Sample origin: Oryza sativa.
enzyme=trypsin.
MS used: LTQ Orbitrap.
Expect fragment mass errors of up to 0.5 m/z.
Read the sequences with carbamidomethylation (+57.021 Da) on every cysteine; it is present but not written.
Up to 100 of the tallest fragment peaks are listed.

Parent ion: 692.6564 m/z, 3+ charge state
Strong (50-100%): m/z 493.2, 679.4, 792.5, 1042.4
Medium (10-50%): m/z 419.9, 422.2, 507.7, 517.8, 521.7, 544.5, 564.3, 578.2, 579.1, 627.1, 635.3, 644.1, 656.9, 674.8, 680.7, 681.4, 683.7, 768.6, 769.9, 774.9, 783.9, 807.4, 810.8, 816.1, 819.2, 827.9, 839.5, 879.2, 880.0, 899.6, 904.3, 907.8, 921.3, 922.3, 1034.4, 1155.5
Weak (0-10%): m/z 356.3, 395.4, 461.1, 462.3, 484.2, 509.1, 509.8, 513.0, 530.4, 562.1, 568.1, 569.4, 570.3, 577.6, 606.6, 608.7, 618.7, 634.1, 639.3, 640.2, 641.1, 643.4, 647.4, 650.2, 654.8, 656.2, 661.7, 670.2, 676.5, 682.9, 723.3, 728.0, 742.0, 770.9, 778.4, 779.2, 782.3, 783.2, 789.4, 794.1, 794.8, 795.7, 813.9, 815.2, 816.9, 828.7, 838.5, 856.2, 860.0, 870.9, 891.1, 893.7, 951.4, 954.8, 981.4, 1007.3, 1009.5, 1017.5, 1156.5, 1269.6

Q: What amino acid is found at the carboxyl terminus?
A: Arginine, written R.

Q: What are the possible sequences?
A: NGFEHTLGWLNQWACSR
Probability correct: 0.99

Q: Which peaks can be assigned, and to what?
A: 419.9 (b8-H2O++); 422.2 (y3+); 493.2 (y4+); 513.0 (b9-H2O++); 517.8 (y8++); 521.7 (b9++); 578.2 (b10++); 635.3 (b11++); 639.3 (y10++); 679.4 (y5+); 789.4 (y6-H2O+); 792.5 (b13++); 807.4 (y6+); 827.9 (b14++); 907.8 (b15++); 921.3 (y7+); 922.3 (y7+ isotope); 981.4 (y16++); 1034.4 (y8+); 1042.4 (b9+); 1155.5 (b10+); 1156.5 (b10+ isotope); 1269.6 (b11+)

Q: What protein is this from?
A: leucine--tRNA ligase (Os09g0503400, A0A0P0XP69), residues 567 to 583 (not unique: other genes encoding it, 2).